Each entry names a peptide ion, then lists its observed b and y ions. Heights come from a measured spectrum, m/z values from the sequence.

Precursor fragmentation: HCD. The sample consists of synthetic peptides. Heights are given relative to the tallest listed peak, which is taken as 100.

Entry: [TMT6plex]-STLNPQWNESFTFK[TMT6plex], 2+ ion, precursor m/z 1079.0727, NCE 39
317.202 22 b1
376.276 46 y1
418.250 60 b2
523.344 32 y2
531.334 49 b3
624.392 37 y3
645.377 100 b4
771.460 16 y4
858.492 26 y5
870.488 26 b6
987.535 15 y6
1056.568 9 b7
1101.578 20 y7
1170.610 5 b8
1287.657 21 y8
1512.768 16 y10

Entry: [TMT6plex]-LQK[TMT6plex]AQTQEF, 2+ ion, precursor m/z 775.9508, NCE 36
166.086 14 y1
343.254 44 b1
423.187 3 y3
450.308 35 b4²⁺
471.313 38 b2
514.337 100 b5²⁺
564.861 68 b6²⁺
628.890 96 b7²⁺
693.411 84 b8²⁺
828.571 19 b3
899.608 20 b4
1027.666 21 b5
1080.589 18 y7
1128.714 8 b6
1208.647 17 y8
1256.773 4 b7

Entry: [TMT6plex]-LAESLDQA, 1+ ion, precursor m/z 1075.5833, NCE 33
218.114 2 y2
333.140 2 y3
343.254 47 b1
414.291 40 b2
543.334 64 b3
630.366 55 b4
733.336 1 y7
743.450 25 b5
858.477 100 b6
986.536 26 b7

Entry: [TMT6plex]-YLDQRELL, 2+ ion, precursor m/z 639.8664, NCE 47
132.102 11 y1
245.186 5 y2
387.211 4 y6²⁺
393.234 76 b1
453.256 7 b5²⁺
506.318 35 b2
530.330 6 y4
621.345 100 b3
658.388 48 y5
749.403 12 b4
773.415 5 y6
886.499 2 y7

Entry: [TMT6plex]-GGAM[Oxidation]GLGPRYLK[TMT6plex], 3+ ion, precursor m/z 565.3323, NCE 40
287.192 17 b1
344.213 20 b2
376.276 100 y1
404.766 1 y4²⁺
415.250 43 b3
453.292 17 y5²⁺
481.803 22 y6²⁺
489.360 76 y2
521.787 2 b9²⁺
538.345 15 y7²⁺
562.286 6 b4
566.856 61 y8²⁺
603.319 1 b10²⁺
619.307 25 b5
652.423 81 y3
704.403 8 y11²⁺
732.391 6 b6
789.413 6 b7
905.577 1 y5
1132.704 3 y8

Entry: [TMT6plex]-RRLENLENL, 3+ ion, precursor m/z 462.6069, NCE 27
132.102 17 y1
246.145 7 y2
392.753 4 b4²⁺
449.775 4 b5²⁺
506.317 8 b6²⁺
570.838 62 b7²⁺
627.859 100 b8²⁺

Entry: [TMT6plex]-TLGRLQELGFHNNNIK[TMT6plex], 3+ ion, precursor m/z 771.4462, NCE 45
329.216 3 b4²⁺
331.218 23 b1
376.276 100 y1
444.302 20 b2
489.360 16 y2
501.323 7 b3
514.309 12 b7²⁺
570.851 3 b8²⁺
599.361 13 b9²⁺
603.403 10 y3
657.424 6 b4
672.896 5 b10²⁺
717.446 9 y4
741.425 3 b11²⁺
770.509 4 b5
798.446 5 b12²⁺
831.489 11 y5
855.468 3 b13²⁺
898.567 4 b6
968.547 4 y6
1027.610 7 b7
1115.616 3 y7
1197.715 8 b9
1344.784 5 b10

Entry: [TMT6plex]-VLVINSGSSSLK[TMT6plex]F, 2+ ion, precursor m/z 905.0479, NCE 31
329.239 84 b1
442.323 81 b2
523.344 27 y2
541.391 100 b3
636.428 8 y3
654.475 44 b4
723.460 8 y4
768.518 19 b5
810.492 8 y5
822.508 55 b12²⁺
855.550 10 b6
897.524 8 y6
912.572 4 b7
954.546 15 y7
999.604 4 b8
1041.578 16 y8
1086.636 3 b9
1155.621 33 y9
1173.668 2 b10
1268.705 31 y10
1286.752 3 b11
1367.773 15 y11
1480.857 14 y12

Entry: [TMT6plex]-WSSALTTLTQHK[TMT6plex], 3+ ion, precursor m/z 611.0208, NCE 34
257.171 45 y2²⁺
321.200 6 y3²⁺
371.724 29 y4²⁺
376.276 68 y1
416.250 7 b1
428.266 10 y5²⁺
478.790 9 y6²⁺
503.282 4 b2
513.335 100 y2
529.314 6 y7²⁺
585.856 1 y8²⁺
590.314 9 b3
641.393 30 y3
661.351 46 b4
708.406 4 y11²⁺
728.393 4 b11²⁺
742.441 52 y4
774.435 39 b5
855.525 11 y5
875.482 24 b6
956.573 7 y6
976.530 26 b7
1057.620 3 y7
1089.614 7 b8
1170.704 1 y8
1190.662 9 b9
1318.720 5 b10

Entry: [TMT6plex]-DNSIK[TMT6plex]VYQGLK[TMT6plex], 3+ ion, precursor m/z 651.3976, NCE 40
345.197 57 b1
376.276 86 y1
459.240 31 b2
489.360 22 y2
508.811 100 b5²⁺
546.272 60 b3
546.381 94 y3
558.345 47 b6²⁺
639.877 38 b7²⁺
647.418 15 y7²⁺
659.356 45 b4
674.440 51 y4
703.906 31 b8²⁺
732.417 38 b9²⁺
747.476 11 y9²⁺
788.959 13 b10²⁺
804.498 30 y10²⁺
837.503 90 y5
936.572 42 y6
1016.614 18 b5
1115.682 11 b6
1278.746 5 b7
1293.829 7 y7
1406.804 4 b8
1463.826 3 b9

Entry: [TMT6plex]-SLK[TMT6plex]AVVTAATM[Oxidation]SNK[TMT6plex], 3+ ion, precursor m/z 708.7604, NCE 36
317.202 8 b1
362.697 2 y4²⁺
376.276 23 y1
394.276 12 b3²⁺
413.221 4 y5²⁺
429.794 42 b4²⁺
430.286 15 b2
479.328 100 b5²⁺
490.319 23 y2
528.863 86 b6²⁺
577.351 50 y3
579.387 85 b7²⁺
614.905 77 b8²⁺
650.424 67 b9²⁺
700.948 31 b10²⁺
724.386 10 y4
774.465 2 b11²⁺
787.544 5 b3
817.981 1 b12²⁺
825.434 14 y5
847.997 1 y12²⁺
858.581 10 b4
875.003 2 b13²⁺
896.471 10 y6
957.650 15 b5
967.508 7 y7
1056.718 11 b6
1068.556 10 y8
1157.766 6 b7
1167.624 5 y9
1228.803 6 b8
1299.840 7 b9
1400.888 2 b10

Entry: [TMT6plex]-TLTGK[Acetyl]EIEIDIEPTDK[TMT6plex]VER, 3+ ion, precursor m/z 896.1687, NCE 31
175.119 26 y1
331.218 17 b1
380.748 76 y4²⁺
386.742 21 b5²⁺
444.302 16 b2
451.263 21 b6²⁺
507.805 15 b7²⁺
537.311 88 y7²⁺
545.350 16 b3
572.327 9 b8²⁺
601.833 12 y8²⁺
628.869 6 b9²⁺
658.375 100 y9²⁺
760.488 13 y4
836.951 9 y12²⁺
875.515 23 y5
893.493 8 y13²⁺
901.519 78 b6
1014.603 32 b7
1071.578 8 y16²⁺
1073.615 63 y7
1122.102 10 y17²⁺
1143.646 35 b8
1178.644 9 y18²⁺
1202.658 23 y8
1256.694 22 b18²⁺
1315.742 13 y9
1371.757 31 b10
1430.769 10 y10